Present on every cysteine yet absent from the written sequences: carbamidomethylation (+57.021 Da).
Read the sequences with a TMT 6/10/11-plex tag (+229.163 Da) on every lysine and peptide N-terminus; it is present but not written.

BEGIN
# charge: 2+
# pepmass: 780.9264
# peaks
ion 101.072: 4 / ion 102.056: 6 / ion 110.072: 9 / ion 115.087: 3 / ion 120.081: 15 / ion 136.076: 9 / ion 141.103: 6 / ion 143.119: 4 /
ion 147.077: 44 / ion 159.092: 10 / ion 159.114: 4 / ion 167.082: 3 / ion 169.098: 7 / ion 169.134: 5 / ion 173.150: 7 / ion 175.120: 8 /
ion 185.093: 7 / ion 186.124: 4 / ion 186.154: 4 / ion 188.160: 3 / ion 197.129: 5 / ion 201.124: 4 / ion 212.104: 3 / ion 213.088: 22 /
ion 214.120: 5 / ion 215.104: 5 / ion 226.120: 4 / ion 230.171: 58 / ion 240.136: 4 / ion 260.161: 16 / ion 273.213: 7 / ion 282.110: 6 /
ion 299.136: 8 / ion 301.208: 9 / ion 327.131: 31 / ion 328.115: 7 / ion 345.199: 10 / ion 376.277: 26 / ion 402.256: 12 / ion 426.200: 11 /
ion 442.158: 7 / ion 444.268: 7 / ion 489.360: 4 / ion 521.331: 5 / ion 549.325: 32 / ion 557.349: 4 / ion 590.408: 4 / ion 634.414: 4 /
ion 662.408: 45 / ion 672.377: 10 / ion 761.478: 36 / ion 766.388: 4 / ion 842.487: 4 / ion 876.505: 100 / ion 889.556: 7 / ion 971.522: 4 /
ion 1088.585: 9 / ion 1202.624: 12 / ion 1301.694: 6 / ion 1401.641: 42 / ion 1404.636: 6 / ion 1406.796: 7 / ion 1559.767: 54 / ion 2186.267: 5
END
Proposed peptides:
1. ATFIVDPDNVIQ 99%
Mods: only the fixed ones
Monoisotopic mass: 1559.8398 Da
Precursor error: -1.0 ppm
Intensity explained: 61%
Bonds covered: 10 of 11
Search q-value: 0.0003
Protein: Alkyl hydroperoxide reductase C (H16_A1460, Q0KBM6)
Peptide ends: one end was not made by the enzyme
Order taken from the database: P7-D8
Fragment assignments: 101.072 = imm Q | 120.081 = imm F | 147.077 = y1 | 185.093 = internal DP-28 | 186.124 = internal NV-28 | 213.088 = internal DP | 214.120 = internal NV | 215.104 = internal VD | 230.171 = tag ion | 260.161 = y2 | 273.213 = a1 | 301.208 = b1 | 327.131 = internal PDN | 328.115 = internal DPD | 402.256 = b2 | 426.200 = internal PDNV | 442.158 = internal DPDN | 521.331 = a3 | 549.325 = b3 | 634.414 = a4 | 662.408 = b4 | 761.478 = b5 | 876.505 = b6 | 1088.585 = b8 | 1202.624 = b9 | 1301.694 = b10

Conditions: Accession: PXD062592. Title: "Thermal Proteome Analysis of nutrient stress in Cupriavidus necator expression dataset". Organism: Cupriavidus necator H16. Enzyme: trypsin. What were the spectra measured on? Q Exactive. Processing: isotope clusters collapsed and converted to charge 1; other peaks left as measured.